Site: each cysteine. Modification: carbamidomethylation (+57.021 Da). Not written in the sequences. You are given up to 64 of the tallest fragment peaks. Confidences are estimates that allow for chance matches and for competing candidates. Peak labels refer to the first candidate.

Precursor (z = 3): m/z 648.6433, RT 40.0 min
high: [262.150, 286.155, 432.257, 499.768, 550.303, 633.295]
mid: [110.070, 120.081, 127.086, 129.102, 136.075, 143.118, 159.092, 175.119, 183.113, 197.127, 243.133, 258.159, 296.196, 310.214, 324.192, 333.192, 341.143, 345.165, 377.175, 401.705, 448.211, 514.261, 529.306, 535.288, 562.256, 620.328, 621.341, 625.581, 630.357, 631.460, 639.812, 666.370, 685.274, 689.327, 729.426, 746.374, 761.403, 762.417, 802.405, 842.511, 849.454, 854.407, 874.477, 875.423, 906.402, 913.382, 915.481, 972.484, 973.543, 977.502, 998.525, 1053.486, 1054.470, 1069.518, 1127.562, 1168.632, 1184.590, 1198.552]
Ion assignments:
175.119 y1 +R
262.150 y2 +S
377.175 y3 +N[Deamidated]
448.211 y4 +A
562.256 y5 +N
633.295 y6 +A
746.374 y7 +I
875.423 y8 +E
286.155 b2 +VW
514.261 b4 +LD
854.407 b7 +PNE
1198.552 b10 +TNE
258.159 a2
341.143 internal-PNE
685.274 internal-PNETNE
159.092 W immonium
Proposed sequence: VWLDPNETNEIANAN[Deamidated]SR 99%
Calculated mass: 1942.9021 Da
Precursor mass error: +3.1 ppm
Matched intensity: 34%
Bonds covered: 11 of 16
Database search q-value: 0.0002
Observed mass: 1942.908 Da
Order taken from the database: V1-W2, L3-D4, P5-E7, T8-N9

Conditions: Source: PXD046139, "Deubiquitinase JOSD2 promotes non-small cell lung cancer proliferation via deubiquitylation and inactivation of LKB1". Sample organism: Homo sapiens. The sample: material: cell lysate affinity pull-down. enzyme=trypsin. Instrument and fragmentation method: Q Exactive Plus, HCD.